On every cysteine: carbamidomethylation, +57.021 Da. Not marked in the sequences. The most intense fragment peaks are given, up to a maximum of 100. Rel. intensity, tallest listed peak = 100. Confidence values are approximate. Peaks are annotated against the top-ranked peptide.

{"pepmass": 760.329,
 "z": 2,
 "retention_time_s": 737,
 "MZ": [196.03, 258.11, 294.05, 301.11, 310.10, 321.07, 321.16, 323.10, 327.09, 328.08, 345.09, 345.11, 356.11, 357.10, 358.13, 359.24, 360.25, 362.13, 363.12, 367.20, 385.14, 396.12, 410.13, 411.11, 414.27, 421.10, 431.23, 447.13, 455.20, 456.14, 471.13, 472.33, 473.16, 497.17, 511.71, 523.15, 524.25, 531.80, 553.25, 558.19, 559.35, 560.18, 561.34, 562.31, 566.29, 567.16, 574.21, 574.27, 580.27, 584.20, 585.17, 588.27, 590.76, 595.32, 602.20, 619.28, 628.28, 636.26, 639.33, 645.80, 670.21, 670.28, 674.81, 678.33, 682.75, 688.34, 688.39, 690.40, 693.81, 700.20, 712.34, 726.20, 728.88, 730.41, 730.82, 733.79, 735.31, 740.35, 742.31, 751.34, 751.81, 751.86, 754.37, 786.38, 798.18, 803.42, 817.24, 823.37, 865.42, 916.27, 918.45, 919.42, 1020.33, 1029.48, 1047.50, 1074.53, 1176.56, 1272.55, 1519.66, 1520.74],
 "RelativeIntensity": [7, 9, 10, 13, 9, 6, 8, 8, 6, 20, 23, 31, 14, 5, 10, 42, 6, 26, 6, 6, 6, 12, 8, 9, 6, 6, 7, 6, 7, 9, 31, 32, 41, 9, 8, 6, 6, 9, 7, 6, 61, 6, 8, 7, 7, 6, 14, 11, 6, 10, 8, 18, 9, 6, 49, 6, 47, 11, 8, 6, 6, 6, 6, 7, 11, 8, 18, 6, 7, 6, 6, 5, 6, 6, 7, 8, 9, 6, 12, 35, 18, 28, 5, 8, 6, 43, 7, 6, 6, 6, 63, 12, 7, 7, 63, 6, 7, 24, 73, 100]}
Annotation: int(QE) 258.11; b3-18 327.09; b3-17 328.08; b3 345.11; int(NDQ) 358.13; y3 359.24; int(DDES) 447.13; b4-17 456.14; y4 472.33; b4 473.16; y9^2 524.25; y5 559.35; a5 574.21; b5-18 584.20; b5-17 585.17; y10^2 588.27; b5 602.20; y11^2 645.80; y6 688.39; y12-18^2 693.81; b6-17 700.20; parent-18^2 751.34; parent-17^2 751.81; y7-17 786.38; y7 803.42; y8 918.45; y9-18 1029.48; y9 1047.50; y11-18 1272.55
Possible identities: {"DNDQEDDESLAIR": 0.99}
Modified residues: none | Molecular formula: C59H94N18O29 | Calculated monoisotopic mass: 1518.6434 Da | Bond coverage: 9 of 12 | Measured neutral mass: 1518.643 Da | Order taken from the database: D1-N2, A11-R13

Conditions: The analysed material came from Saccharomyces cerevisiae. The peptides result from digestion with trypsin.